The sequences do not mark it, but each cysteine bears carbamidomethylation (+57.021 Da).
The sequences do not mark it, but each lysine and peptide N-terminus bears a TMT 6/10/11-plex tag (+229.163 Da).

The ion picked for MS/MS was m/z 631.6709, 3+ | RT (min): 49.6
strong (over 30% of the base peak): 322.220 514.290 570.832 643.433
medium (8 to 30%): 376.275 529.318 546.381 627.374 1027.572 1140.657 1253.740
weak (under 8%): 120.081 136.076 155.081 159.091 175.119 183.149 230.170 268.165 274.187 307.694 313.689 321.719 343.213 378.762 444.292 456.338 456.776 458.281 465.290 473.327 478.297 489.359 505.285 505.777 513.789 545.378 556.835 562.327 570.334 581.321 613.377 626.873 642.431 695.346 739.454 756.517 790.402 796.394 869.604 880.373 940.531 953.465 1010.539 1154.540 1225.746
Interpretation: DLAPLGGSYCWGIVR (90%)
Mods: only the fixed ones
Monoisotopic mass: 1891.9817 Da
Matched intensity: 8%
Bond coverage: 8 of 14
Measured neutral mass: 1891.991 Da
Peak identities: 175.12: y1, 274.19: y2, 444.29: y4, 790.40: y6, 953.47: y7, 1154.54: y10, 458.28: b2, 529.32: b3, 739.45: b5, 940.53: b8, 136.08: immonium Y, 159.09: immonium W, 230.17: tag ion

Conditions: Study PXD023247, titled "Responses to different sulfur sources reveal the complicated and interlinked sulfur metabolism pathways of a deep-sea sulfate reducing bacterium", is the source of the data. Origin (species): Oceanidesulfovibrio marinus. Conditions of this sample: run type: fraction series; strain: CS1; material: cells. The proteins were cleaved with trypsin. Acquisition: HCD on Q Exactive Plus.